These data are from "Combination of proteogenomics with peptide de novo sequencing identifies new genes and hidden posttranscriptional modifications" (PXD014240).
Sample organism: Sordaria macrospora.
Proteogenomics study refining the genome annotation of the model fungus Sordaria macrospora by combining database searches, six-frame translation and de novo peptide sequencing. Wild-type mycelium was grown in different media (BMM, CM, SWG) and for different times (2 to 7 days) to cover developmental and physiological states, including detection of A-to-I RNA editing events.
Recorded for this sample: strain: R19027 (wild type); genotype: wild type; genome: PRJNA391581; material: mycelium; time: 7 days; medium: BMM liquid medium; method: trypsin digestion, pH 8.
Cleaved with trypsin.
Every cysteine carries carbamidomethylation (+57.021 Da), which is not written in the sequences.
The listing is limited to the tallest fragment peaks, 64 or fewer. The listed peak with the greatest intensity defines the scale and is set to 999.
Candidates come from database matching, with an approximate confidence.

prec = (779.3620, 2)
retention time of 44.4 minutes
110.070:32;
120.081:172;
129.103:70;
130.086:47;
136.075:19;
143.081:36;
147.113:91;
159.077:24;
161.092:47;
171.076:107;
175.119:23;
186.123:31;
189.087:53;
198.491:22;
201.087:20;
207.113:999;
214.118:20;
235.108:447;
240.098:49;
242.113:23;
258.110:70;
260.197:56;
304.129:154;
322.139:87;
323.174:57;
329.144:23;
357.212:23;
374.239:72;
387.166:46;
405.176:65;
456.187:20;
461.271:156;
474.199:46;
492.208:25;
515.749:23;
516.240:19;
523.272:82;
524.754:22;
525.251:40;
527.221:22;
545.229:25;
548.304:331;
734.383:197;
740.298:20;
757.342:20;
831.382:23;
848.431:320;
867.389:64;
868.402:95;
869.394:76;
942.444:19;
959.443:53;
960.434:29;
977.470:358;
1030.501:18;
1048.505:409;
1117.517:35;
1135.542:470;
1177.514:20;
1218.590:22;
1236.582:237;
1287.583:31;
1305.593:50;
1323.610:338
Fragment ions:
147.113	y(1) +K
260.197	y(2) +L
374.239	y(3) +N
461.271	y(4) +S
548.304	y(5) +S
734.383	y(6) +W
848.431	y(7) +N
977.470	y(8) +E
1048.505	y(9) +A
524.754	y(9)^2
1135.542	y(10) +S
1236.582	y(11) +T
1323.610	y(12) +S
235.108	b(2) +SF
322.139	b(3) +S
129.103	y(1)-18
130.086	y(1)-17
357.212	y(3)-17
960.434	y(8)-17
1030.501	y(9)-18
515.749	y(9)-18^2
516.240	y(9)-17^2
1117.517	y(10)-18
1305.593	y(12)-18
304.129	b(3)-18
405.176	b(4)-18
492.208	b(5)-18
207.113	a(2)
159.077	SA internal
161.092	ST-28 internal
171.076	ST-18 internal
189.087	ST internal
201.087	AE internal
120.081	Imm-F
Top hit: SFSTSAENWSSNLK
ID confidence: almost certain
Molecular formula: C67H100N18O25; Error: -0.8 ppm; Matched intensity: 83%; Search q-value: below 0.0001; Protein: Vacuolar protein sorting-associated protein (SMACR_09548, A0A8S8ZY54); Location: 1823-1836; Observed mass: 1556.709 Da